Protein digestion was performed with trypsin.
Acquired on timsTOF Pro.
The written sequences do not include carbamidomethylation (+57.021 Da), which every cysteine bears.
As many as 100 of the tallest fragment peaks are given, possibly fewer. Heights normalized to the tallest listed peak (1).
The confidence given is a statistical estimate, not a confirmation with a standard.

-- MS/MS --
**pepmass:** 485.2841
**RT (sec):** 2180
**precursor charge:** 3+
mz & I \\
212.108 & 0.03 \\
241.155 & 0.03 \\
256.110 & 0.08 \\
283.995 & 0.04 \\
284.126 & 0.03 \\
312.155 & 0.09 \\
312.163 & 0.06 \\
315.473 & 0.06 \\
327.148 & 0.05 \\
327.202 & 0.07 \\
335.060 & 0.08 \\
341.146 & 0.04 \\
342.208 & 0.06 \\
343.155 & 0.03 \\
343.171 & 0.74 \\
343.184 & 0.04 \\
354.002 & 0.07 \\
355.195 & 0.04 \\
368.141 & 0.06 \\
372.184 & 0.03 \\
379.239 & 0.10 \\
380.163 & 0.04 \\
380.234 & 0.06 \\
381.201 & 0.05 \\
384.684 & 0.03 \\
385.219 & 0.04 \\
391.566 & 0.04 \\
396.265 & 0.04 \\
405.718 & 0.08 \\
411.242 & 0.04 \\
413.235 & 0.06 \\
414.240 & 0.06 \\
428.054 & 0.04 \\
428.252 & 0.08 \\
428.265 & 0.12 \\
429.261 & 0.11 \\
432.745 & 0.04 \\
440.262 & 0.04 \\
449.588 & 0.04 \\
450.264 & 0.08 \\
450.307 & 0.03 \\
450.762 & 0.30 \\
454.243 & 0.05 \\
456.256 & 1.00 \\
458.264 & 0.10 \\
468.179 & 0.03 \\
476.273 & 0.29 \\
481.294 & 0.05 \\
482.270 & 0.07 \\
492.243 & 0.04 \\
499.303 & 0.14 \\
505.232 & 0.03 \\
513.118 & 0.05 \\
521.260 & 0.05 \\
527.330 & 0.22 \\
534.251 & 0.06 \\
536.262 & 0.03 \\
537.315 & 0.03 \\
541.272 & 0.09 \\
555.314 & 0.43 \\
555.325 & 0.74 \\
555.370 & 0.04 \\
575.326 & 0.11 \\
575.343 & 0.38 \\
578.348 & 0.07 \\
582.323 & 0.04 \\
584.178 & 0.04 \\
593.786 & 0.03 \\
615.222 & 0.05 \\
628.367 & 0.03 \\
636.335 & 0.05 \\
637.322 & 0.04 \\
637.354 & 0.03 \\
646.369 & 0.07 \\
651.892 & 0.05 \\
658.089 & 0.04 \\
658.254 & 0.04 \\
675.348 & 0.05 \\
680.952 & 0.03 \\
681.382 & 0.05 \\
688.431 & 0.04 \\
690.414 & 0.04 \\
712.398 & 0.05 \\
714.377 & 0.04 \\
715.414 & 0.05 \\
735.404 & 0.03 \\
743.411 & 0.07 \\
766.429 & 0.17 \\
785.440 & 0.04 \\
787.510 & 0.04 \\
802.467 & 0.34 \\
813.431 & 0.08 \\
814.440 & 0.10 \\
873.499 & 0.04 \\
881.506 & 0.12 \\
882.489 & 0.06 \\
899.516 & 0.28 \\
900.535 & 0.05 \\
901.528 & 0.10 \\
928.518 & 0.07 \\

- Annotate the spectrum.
  476.273 is y4+; 575.343 is y5+; 688.431 is y6+; 802.467 is y7+; 899.516 is y8+; 450.264 is y8++; 343.171 is b3+; 456.256 is b4+; 555.325 is b5+; 766.429 is b7+; 440.262 is b8++; 458.264 is y4-H2O+; 785.440 is y7-NH3+; 881.506 is y8-H2O+; 882.489 is y8-NH3+; 537.315 is b5-H2O+; 428.265 is a4+; 527.330 is a5+; 327.202 is internal NLV

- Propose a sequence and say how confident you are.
  RADLVPNLVETVK
Posterior probability: 99%

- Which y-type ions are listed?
  y4, y5, y6, y7 and y8.

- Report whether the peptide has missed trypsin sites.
  n = 1; after R1.

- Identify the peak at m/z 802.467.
  m/z 802.467 is identified as y7+, representing the last 7 residues (NLVETVK), charge 1+.

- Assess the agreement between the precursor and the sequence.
  The computed m/z is 485.2840; the error is therefore +0.3 ppm.